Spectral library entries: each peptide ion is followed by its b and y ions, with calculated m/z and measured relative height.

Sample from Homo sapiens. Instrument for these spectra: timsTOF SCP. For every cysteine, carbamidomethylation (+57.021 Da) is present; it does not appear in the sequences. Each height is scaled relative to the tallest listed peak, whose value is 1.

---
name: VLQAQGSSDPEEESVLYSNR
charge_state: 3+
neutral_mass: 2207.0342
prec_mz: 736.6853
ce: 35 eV
peaks:
- productMz: 289.162
  rel: 0.34
  assignment: "y2"
- productMz: 341.218
  rel: 0.39
  assignment: "b3"
- productMz: 376.194
  rel: 0.42
  assignment: "y3"
- productMz: 412.255
  rel: 0.54
  assignment: "b4"
- productMz: 539.257
  rel: 0.97
  assignment: "y4"
- productMz: 540.314
  rel: 0.27
  assignment: "b5"
- productMz: 597.336
  rel: 0.34
  assignment: "b6"
- productMz: 613.288
  rel: 0.53
  assignment: "y10++"
- productMz: 652.341
  rel: 1.00
  assignment: "y5"
- productMz: 661.815
  rel: 0.75
  assignment: "y11++"
- productMz: 684.367
  rel: 0.48
  assignment: "b7"
- productMz: 751.410
  rel: 0.39
  assignment: "y6"
- productMz: 834.871
  rel: 0.49
  assignment: "y15++"
- productMz: 838.442
  rel: 0.53
  assignment: "y7"
- productMz: 886.427
  rel: 0.38
  assignment: "b9"
- productMz: 967.484
  rel: 0.54
  assignment: "y8"
- productMz: 1096.527
  rel: 0.29
  assignment: "y9"
- productMz: 1112.522
  rel: 0.17
  assignment: "b11"

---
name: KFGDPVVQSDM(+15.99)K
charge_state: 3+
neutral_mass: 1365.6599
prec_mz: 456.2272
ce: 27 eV
peaks:
- productMz: 294.148
  rel: 0.56
  assignment: "y2"
- productMz: 333.192
  rel: 0.65
  assignment: "b3"
- productMz: 362.171
  rel: 0.87
  assignment: "y6++"
- productMz: 409.175
  rel: 0.54
  assignment: "y3"
- productMz: 448.219
  rel: 0.64
  assignment: "b4"
- productMz: 496.207
  rel: 1.00
  assignment: "y4"
- productMz: 545.272
  rel: 0.77
  assignment: "b5"
- productMz: 546.255
  rel: 0.61
  assignment: "y10++"
- productMz: 624.266
  rel: 0.56
  assignment: "y5"
- productMz: 644.340
  rel: 0.66
  assignment: "b6"
- productMz: 723.334
  rel: 0.66
  assignment: "y6"
- productMz: 743.409
  rel: 0.31
  assignment: "b7"

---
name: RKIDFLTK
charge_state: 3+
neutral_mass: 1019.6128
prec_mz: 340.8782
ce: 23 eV
peaks:
- productMz: 257.161
  rel: 0.76
  assignment: "b4++"
- productMz: 285.203
  rel: 0.56
  assignment: "b2"
- productMz: 330.695
  rel: 0.79
  assignment: "b5++"
- productMz: 361.245
  rel: 0.49
  assignment: "y3"
- productMz: 387.237
  rel: 0.72
  assignment: "b6++"
- productMz: 398.287
  rel: 0.16
  assignment: "b3"
- productMz: 437.761
  rel: 0.89
  assignment: "b7++"
- productMz: 508.313
  rel: 0.62
  assignment: "y4"
- productMz: 513.314
  rel: 0.95
  assignment: "b4"
- productMz: 623.340
  rel: 1.00
  assignment: "y5"
- productMz: 660.383
  rel: 0.53
  assignment: "b5"
- productMz: 773.467
  rel: 0.37
  assignment: "b6"

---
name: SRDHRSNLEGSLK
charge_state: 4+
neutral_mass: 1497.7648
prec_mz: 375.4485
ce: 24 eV
peaks:
- productMz: 244.140
  rel: 0.34
  assignment: "b2"
- productMz: 359.167
  rel: 0.61
  assignment: "b3"
- productMz: 404.250
  rel: 0.34
  assignment: "y4"
- productMz: 427.205
  rel: 1.00
  assignment: "b7++"
- productMz: 483.747
  rel: 0.77
  assignment: "b8++"

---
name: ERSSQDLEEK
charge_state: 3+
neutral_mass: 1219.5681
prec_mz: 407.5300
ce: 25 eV
peaks:
- productMz: 276.155
  rel: 0.61
  assignment: "y2"
- productMz: 352.154
  rel: 1.00
  assignment: "b6++"
- productMz: 373.183
  rel: 0.82
  assignment: "b3"
- productMz: 460.215
  rel: 0.50
  assignment: "b4"
- productMz: 473.217
  rel: 0.80
  assignment: "b8++"
- productMz: 518.282
  rel: 0.47
  assignment: "y4"
- productMz: 633.309
  rel: 0.77
  assignment: "y5"
- productMz: 761.368
  rel: 0.52
  assignment: "y6"

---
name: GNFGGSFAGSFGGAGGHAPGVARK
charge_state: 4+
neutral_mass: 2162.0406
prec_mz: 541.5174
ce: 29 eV
peaks:
- productMz: 319.140
  rel: 0.28
  assignment: "b3"
- productMz: 374.251
  rel: 0.15
  assignment: "y3"
- productMz: 418.248
  rel: 0.21
  assignment: "y8++"
- productMz: 446.759
  rel: 0.44
  assignment: "y9++"
- productMz: 473.319
  rel: 0.13
  assignment: "y4"
- productMz: 475.270
  rel: 0.16
  assignment: "y10++"
- productMz: 510.789
  rel: 0.16
  assignment: "y11++"
- productMz: 520.215
  rel: 0.11
  assignment: "b6"
- productMz: 530.341
  rel: 0.11
  assignment: "y5"
- productMz: 539.299
  rel: 0.29
  assignment: "y12++"
- productMz: 567.810
  rel: 1.00
  assignment: "y13++"
- productMz: 627.394
  rel: 0.48
  assignment: "y6"
- productMz: 641.344
  rel: 0.23
  assignment: "y14++"
- productMz: 667.283
  rel: 0.14
  assignment: "b7"
- productMz: 684.860
  rel: 0.05
  assignment: "y15++"
- productMz: 698.431
  rel: 0.15
  assignment: "y7"
- productMz: 713.371
  rel: 0.12
  assignment: "y16++"
- productMz: 738.321
  rel: 0.12
  assignment: "b8"
- productMz: 748.889
  rel: 0.33
  assignment: "y17++"
- productMz: 795.342
  rel: 0.08
  assignment: "b9"
- productMz: 822.424
  rel: 0.20
  assignment: "y18++"
- productMz: 835.490
  rel: 0.11
  assignment: "y8"
- productMz: 882.374
  rel: 0.08
  assignment: "b10"
- productMz: 892.511
  rel: 0.02
  assignment: "y9"
- productMz: 922.961
  rel: 0.18
  assignment: "y21++"
- productMz: 949.533
  rel: 0.12
  assignment: "y10"
- productMz: 1077.591
  rel: 0.09
  assignment: "y12"

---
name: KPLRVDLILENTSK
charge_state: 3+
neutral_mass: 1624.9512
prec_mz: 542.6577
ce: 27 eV
peaks:
- productMz: 355.221
  rel: 0.64
  assignment: "b6++"
- productMz: 411.763
  rel: 0.64
  assignment: "b7++"
- productMz: 449.235
  rel: 0.50
  assignment: "y4"
- productMz: 495.340
  rel: 0.14
  assignment: "b4"
- productMz: 524.847
  rel: 0.52
  assignment: "b9++"
- productMz: 578.278
  rel: 0.56
  assignment: "y5"
- productMz: 691.362
  rel: 0.23
  assignment: "y6"
- productMz: 709.436
  rel: 0.39
  assignment: "b6"
- productMz: 749.435
  rel: 1.00
  assignment: "y13++"
- productMz: 822.520
  rel: 0.51
  assignment: "b7"

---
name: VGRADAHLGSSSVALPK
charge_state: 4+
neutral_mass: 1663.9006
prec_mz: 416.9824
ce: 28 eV
peaks:
- productMz: 244.166
  rel: 0.47
  assignment: "y2"
- productMz: 313.198
  rel: 0.20
  assignment: "b3"
- productMz: 354.183
  rel: 0.50
  assignment: "b7++"
- productMz: 357.250
  rel: 0.49
  assignment: "y3"
- productMz: 410.725
  rel: 1.00
  assignment: "b8++"
- productMz: 428.287
  rel: 0.57
  assignment: "y4"
- productMz: 439.236
  rel: 0.45
  assignment: "b9++"
- productMz: 482.752
  rel: 0.71
  assignment: "b10++"
- productMz: 499.262
  rel: 0.95
  assignment: "b5"
- productMz: 527.355
  rel: 0.20
  assignment: "y5"
- productMz: 570.299
  rel: 0.54
  assignment: "b6"
- productMz: 614.387
  rel: 0.33
  assignment: "y6"
- productMz: 707.358
  rel: 0.63
  assignment: "b7"
- productMz: 820.442
  rel: 0.22
  assignment: "b8"

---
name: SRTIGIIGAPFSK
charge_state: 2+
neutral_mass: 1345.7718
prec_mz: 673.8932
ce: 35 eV
peaks:
- productMz: 381.213
  rel: 0.28
  assignment: "y3"
- productMz: 478.266
  rel: 0.93
  assignment: "y4"
- productMz: 515.294
  rel: 0.52
  assignment: "b5"
- productMz: 549.303
  rel: 0.59
  assignment: "y5"
- productMz: 606.325
  rel: 0.84
  assignment: "y6"
- productMz: 628.378
  rel: 0.96
  assignment: "b6"
- productMz: 719.409
  rel: 0.41
  assignment: "y7"
- productMz: 741.462
  rel: 1.00
  assignment: "b7"
- productMz: 798.483
  rel: 0.34
  assignment: "b8"
- productMz: 869.520
  rel: 0.48
  assignment: "b9"
- productMz: 889.514
  rel: 0.08
  assignment: "y9"
- productMz: 1103.646
  rel: 0.85
  assignment: "y11"

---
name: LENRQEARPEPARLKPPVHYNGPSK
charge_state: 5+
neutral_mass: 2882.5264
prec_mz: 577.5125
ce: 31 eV
peaks:
- productMz: 331.198
  rel: 0.87
  assignment: "y3"
- productMz: 388.219
  rel: 0.63
  assignment: "y4"
- productMz: 401.696
  rel: 0.58
  assignment: "y7++"
- productMz: 499.262
  rel: 0.91
  assignment: "b8++"
- productMz: 499.756
  rel: 0.53
  assignment: "y9++"
- productMz: 502.262
  rel: 0.47
  assignment: "y5"
- productMz: 547.789
  rel: 0.74
  assignment: "b9++"
- productMz: 548.283
  rel: 0.96
  assignment: "y10++"
- productMz: 612.310
  rel: 1.00
  assignment: "b10++"
- productMz: 641.337
  rel: 0.62
  assignment: "b5"
- productMz: 665.325
  rel: 0.48
  assignment: "y6"
- productMz: 770.379
  rel: 0.43
  assignment: "b6"
- productMz: 782.441
  rel: 0.09
  assignment: "y14++"
- productMz: 802.384
  rel: 0.58
  assignment: "y7"
- productMz: 901.453
  rel: 0.44
  assignment: "y8"

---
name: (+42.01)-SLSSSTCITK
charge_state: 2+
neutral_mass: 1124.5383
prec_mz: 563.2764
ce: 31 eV
peaks:
- productMz: 417.198
  rel: 0.61
  assignment: "b4"
- productMz: 521.275
  rel: 0.57
  assignment: "y4"
- productMz: 622.323
  rel: 0.45
  assignment: "y5"
- productMz: 709.355
  rel: 1.00
  assignment: "y6"
- productMz: 796.387
  rel: 0.32
  assignment: "y7"

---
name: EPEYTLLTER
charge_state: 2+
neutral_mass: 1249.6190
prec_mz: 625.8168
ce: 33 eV
peaks:
- productMz: 304.162
  rel: 1.00
  assignment: "y2"
- productMz: 356.145
  rel: 0.44
  assignment: "b3"
- productMz: 405.209
  rel: 0.88
  assignment: "y3"
- productMz: 518.293
  rel: 0.47
  assignment: "y4"
- productMz: 631.377
  rel: 0.22
  assignment: "y5"
- productMz: 732.425
  rel: 0.83
  assignment: "y6"
- productMz: 895.488
  rel: 0.41
  assignment: "y7"
- productMz: 1024.531
  rel: 0.14
  assignment: "y8"

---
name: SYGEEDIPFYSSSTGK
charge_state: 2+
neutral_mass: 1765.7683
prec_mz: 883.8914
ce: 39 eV
peaks:
- productMz: 251.103
  rel: 1.00
  assignment: "b2"
- productMz: 308.124
  rel: 0.58
  assignment: "b3"
- productMz: 392.214
  rel: 0.74
  assignment: "y4"
- productMz: 437.167
  rel: 0.33
  assignment: "b4"
- productMz: 479.246
  rel: 0.41
  assignment: "y5"
- productMz: 566.209
  rel: 0.90
  assignment: "b5"
- productMz: 566.278
  rel: 0.56
  assignment: "y6"
- productMz: 681.236
  rel: 0.17
  assignment: "b6"
- productMz: 729.341
  rel: 0.92
  assignment: "y7"
- productMz: 794.320
  rel: 0.14
  assignment: "b7"
- productMz: 876.410
  rel: 0.95
  assignment: "y8"
- productMz: 973.463
  rel: 0.68
  assignment: "y9"
- productMz: 1038.442
  rel: 0.40
  assignment: "b9"
- productMz: 1086.547
  rel: 0.47
  assignment: "y10"
- productMz: 1201.573
  rel: 0.31
  assignment: "y11"
- productMz: 1330.616
  rel: 0.26
  assignment: "y12"